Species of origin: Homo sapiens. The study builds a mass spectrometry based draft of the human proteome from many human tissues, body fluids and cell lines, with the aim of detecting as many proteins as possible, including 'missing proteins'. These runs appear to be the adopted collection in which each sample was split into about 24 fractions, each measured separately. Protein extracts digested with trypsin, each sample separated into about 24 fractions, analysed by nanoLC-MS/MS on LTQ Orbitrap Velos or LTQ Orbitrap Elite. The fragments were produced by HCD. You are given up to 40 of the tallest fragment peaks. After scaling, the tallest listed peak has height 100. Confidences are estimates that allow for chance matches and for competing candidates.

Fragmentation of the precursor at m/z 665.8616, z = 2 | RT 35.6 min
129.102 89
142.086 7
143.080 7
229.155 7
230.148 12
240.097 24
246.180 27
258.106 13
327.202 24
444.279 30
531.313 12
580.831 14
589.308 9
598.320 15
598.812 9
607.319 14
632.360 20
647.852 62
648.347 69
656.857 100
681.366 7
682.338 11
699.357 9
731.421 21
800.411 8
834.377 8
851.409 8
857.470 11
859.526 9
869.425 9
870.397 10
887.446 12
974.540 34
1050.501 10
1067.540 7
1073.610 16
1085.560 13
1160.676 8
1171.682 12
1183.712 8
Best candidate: (ac)-QSVDKVTSPTKV
Probability correct: 99%
PTMs: acetylation on the N-terminus
Share of listed intensity explained: 61%
Bonds covered: 10 of 11
Fragment annotation:
y2	246.180
y4	444.279
y5	531.313
y6	632.360
y7	731.421
y8	859.526
y9	974.540
y10	1073.610
y11^2	580.831
b2	258.106
b6	699.357
b7	800.411
b8	887.446
b10	1085.560
b11^2	607.319
y2-NH3	229.155
b2-H2O	240.097
b6-H2O	681.366
b6-NH3	682.338
b8-H2O	869.425
b10-H2O	1067.540
b11-H2O^2	598.320
b11-NH3^2	598.812
a1	143.080
precursor-H2O^2	656.857
internal TK	230.148
internal PTK	327.202